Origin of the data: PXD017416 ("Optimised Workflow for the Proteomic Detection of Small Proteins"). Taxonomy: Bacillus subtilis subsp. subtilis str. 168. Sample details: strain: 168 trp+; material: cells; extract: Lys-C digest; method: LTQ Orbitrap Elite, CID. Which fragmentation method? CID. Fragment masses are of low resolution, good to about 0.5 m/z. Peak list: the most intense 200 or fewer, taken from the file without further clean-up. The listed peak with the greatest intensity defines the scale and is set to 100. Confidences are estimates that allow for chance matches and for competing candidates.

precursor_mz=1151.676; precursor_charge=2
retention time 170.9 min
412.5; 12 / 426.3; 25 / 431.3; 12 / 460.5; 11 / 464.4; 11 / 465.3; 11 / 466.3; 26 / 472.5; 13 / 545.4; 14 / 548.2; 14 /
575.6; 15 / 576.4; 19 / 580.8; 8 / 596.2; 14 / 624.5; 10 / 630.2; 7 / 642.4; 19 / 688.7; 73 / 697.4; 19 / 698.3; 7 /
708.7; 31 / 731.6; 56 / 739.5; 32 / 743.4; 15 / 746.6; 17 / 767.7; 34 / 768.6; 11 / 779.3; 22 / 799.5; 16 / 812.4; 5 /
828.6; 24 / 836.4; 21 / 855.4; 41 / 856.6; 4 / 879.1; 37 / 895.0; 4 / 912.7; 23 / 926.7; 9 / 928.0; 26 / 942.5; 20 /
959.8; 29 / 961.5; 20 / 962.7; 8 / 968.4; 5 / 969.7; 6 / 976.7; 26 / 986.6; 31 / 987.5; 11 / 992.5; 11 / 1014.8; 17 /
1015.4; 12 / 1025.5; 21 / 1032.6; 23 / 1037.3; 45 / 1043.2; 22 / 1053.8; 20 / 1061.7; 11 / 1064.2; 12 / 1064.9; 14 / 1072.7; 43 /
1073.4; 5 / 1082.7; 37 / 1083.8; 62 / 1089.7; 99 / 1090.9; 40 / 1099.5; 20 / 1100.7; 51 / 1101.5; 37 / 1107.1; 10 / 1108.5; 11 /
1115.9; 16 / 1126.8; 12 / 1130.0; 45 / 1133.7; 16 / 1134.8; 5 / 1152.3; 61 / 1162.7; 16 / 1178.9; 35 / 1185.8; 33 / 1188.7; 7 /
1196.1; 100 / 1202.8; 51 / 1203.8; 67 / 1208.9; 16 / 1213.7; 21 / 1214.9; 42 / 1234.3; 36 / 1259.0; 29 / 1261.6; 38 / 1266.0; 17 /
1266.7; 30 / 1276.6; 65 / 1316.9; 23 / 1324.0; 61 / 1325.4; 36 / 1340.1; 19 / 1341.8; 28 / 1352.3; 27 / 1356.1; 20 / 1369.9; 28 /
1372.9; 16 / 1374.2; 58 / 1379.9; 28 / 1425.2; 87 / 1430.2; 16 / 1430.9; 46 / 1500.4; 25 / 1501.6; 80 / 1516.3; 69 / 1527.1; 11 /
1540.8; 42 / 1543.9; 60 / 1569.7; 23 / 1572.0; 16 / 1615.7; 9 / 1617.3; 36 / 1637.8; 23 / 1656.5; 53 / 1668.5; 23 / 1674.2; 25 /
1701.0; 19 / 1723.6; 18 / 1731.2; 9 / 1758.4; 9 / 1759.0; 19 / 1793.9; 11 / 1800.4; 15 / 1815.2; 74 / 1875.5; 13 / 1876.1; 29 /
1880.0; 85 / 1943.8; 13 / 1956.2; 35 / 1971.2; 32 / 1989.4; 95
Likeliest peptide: DFLIGTLIGGIIGATTALFLAPK (99%)
PTMs: none | Elemental formula: C110H180N24O29 | Cleavages seen: 9 of 22 | Neutral mass: 2301.337 Da | Stretches of unproven order: D1-G5, L7-G9, G10-I11, L18-K23
Ion assignments:
545.4	y11++
688.7	y6+
828.6	y17++
879.1	y18++
912.7	b9-H2O+
961.5	y9+
969.7	b10-H2O+
1032.6	y10+
1082.7	b11-H2O+
1089.7	y11+
1090.9	y11+ M+1
1100.7	b11+
1101.5	b11+ M+1
1202.8	y12+
1213.7	b12+
1341.8	b14+
1372.9	y14+
1543.9	b16+